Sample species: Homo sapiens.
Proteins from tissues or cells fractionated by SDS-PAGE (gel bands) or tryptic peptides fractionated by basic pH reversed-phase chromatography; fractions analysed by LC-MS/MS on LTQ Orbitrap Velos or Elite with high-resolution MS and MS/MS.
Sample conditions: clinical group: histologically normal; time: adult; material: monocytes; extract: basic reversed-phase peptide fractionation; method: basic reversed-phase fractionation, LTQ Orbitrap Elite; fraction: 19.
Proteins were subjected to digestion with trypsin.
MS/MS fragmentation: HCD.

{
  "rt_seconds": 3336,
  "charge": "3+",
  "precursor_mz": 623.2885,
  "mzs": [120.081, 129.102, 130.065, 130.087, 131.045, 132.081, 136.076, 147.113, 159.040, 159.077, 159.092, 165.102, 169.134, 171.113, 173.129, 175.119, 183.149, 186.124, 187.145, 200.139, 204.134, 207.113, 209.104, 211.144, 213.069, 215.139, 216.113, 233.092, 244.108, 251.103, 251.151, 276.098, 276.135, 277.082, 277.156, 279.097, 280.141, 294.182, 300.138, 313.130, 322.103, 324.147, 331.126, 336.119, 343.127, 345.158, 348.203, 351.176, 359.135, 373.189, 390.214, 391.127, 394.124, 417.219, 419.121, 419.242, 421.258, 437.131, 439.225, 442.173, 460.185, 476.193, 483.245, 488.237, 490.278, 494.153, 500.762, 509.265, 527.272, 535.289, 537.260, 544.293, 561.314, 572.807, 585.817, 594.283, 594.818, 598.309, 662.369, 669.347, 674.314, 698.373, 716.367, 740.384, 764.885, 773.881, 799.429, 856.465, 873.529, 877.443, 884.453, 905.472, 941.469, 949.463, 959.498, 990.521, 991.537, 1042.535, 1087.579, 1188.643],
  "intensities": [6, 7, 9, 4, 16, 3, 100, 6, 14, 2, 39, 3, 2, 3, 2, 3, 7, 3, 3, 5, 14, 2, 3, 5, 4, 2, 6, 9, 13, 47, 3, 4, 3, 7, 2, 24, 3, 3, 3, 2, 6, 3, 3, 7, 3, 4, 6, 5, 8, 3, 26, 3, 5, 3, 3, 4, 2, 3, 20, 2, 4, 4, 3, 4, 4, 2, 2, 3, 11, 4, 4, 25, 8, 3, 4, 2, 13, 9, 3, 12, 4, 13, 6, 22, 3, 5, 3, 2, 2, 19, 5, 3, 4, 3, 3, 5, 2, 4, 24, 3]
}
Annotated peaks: 147.113 (y1+ +K); 204.134 (y2+ +G); 390.214 (y3+ +W); 527.272 (y4+ +H); 598.309 (y5+ +A); 669.347 (y6+ +A); 740.384 (y7+ +A); 877.443 (y8+ +H); 439.225 (y8++); 990.521 (y9+ +L); 1087.579 (y10+ +P); 544.293 (y10++); 594.818 (y11++ +T); 716.367 (y13++ +GW); 773.881 (y14++ +D); 159.040 (b1+ +[+43.0058]-D); 322.103 (b2+ +Y); 437.131 (b3+ +D); 494.153 (b4+ +G); 129.102 (y1-H2O+); 130.087 (y1-NH3+); 186.124 (y2-H2O+); 373.189 (y3-NH3+); 509.265 (y4-H2O+); 585.817 (y11-H2O++); 419.121 (b3-H2O+); 131.045 (a1+); 183.149 (int. PL-CO); 209.104 (int. HA); 211.144 (int. PL); 216.113 (int. GW-CO); 244.108 (int. GW); 251.103 (int. YD-CO); 251.151 (int. LH); 279.097 (int. YD); 280.141 (int. HAA); 324.147 (int. HW); 336.119 (int. YDG); 345.158 (int. GWT); 348.203 (int. PLH); 351.176 (int. HAAA); 359.135 (int. DGW); 419.242 (int. PLHA); 460.185 (int. DGWT); 490.278 (int. PLHAA); 561.314 (int. PLHAAA); 136.076 (immonium Y); 159.092 (immonium W)
Top candidate: [+43.0058]-DYDGWTPLHAAAHWGK
Reliability: near certain
Modified residues: carbamylation on the N-terminus; Molecular formula: C86H114N24O24; Calculated mass: 1866.8438 Da; Intensity explained: 76%; Taxon: Homo sapiens; Neutral mass: 1866.844 Da; Order taken from the database: none